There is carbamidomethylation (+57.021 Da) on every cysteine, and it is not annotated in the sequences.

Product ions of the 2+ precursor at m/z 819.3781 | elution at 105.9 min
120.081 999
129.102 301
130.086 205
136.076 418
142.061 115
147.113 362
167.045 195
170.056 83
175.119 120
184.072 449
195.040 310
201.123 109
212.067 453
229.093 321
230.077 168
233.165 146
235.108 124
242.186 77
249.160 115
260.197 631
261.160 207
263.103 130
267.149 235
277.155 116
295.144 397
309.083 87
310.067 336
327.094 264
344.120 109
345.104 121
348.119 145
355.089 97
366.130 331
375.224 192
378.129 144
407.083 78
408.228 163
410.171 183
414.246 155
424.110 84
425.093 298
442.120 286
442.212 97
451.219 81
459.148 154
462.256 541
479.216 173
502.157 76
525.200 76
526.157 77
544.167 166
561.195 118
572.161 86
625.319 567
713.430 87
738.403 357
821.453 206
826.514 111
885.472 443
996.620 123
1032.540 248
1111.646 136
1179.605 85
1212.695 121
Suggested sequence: NNDDFFFLYSDLK
Match confidence: almost certain
Runners-up: nothing close
Error: +0.4 ppm; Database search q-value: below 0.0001; Observed mass: 1636.742 Da; Residues whose order the peaks leave open: none
What each peak is:
ion	m/z
immonium F	120.08
y1-18	129.10
y1-17	130.09
immonium Y	136.08
y1	147.11
b2-17	212.07
b2	229.09
int(ND)	230.08
int(FL-28)	233.17
int(DF-28)	235.11
y2-18	242.19
int(LY-28)	249.16
y2	260.20
int(FL)	261.16
int(DF)	263.10
int(FF-28)	267.15
int(LY)	277.16
int(FF)	295.14
b3-17	327.09
b3	344.12
int(NDD)	345.10
int(YSD-18)	348.12
int(YSD)	366.13
y3	375.22
int(DDF)	378.13
int(FFL)	408.23
int(DFF)	410.17
b4-17	442.12
int(FFF)	442.21
b4	459.15
y4	462.26
int(LYSD)	479.22
int(DDFF)	525.20
y5	625.32
y6	738.40
y7	885.47
y8	1032.54
y9	1179.61

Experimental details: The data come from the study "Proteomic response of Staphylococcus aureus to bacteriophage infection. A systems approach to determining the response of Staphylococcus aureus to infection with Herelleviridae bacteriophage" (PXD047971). The biological source of the sample is Staphylococcus aureus. Sample details: strain: SA191REV (sequence type 239); material: cells; medium: LB. Digestion of the proteins employed trypsin. The mass spectrometer was Q Exactive HF.